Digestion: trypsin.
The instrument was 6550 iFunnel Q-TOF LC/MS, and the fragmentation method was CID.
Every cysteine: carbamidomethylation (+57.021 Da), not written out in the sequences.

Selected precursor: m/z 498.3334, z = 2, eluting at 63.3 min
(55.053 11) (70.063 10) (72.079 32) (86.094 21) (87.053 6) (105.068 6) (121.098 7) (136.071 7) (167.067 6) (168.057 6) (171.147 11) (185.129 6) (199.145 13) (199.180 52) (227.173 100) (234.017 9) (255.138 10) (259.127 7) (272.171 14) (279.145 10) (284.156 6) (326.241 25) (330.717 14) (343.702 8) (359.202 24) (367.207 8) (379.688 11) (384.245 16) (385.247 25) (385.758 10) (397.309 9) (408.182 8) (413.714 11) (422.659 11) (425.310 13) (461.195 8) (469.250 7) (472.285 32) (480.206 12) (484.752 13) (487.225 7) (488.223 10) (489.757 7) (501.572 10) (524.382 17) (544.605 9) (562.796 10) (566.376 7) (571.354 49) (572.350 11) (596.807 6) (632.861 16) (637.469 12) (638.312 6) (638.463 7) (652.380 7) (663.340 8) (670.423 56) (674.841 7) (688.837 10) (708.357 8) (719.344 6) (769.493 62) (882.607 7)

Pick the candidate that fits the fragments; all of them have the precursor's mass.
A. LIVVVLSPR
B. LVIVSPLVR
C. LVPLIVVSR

A

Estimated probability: 0.99
Fragment assignments:
imm. P: 70.063
imm. V: 72.079
imm. L/I: 86.094
internal VV-CO: 171.147
internal VV: 199.145
a2: 199.180
b2: 227.173
y2: 272.171
b3: 326.241
y3: 359.202
y7^2: 385.247
b4: 425.310
y4: 472.285
b5: 524.382
y5: 571.354
b6: 637.469
y6: 670.423
y7: 769.493